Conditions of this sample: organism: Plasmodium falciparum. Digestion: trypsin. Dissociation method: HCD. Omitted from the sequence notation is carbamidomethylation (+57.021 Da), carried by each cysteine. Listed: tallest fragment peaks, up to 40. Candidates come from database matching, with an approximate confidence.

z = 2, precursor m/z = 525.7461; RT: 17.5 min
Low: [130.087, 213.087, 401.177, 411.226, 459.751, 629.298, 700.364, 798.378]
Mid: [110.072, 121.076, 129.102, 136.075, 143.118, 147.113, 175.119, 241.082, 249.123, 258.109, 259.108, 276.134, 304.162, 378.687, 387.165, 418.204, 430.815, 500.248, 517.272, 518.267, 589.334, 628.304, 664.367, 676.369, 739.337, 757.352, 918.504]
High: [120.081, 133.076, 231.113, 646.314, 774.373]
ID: EFQEVNER
Confidence in the match: 99%
Other contenders: n/a
Modifications: none | Chemical formula: C44H67N13O17 | Monoisotopic mass: 1049.4778 Da | Matched intensity: 48% | Bond coverage: 6 of 7 | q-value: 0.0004 | Measured neutral mass: 1049.478 Da
Identified fragments:
- 120.081: F immonium
- 175.119: y1+
- 249.123: a2+
- 258.109: int QE
- 259.108: b2-H2O+
- 276.134: int FQ
- 304.162: y2+
- 378.687: y6-H2O++
- 387.165: b3-H2O+
- 401.177: y3-NH3+
- 418.204: y3+
- 500.248: y4-NH3+
- 517.272: y4+
- 628.304: y5-H2O+
- 646.314: y5+
- 757.352: y6-NH3+
- 774.373: y6+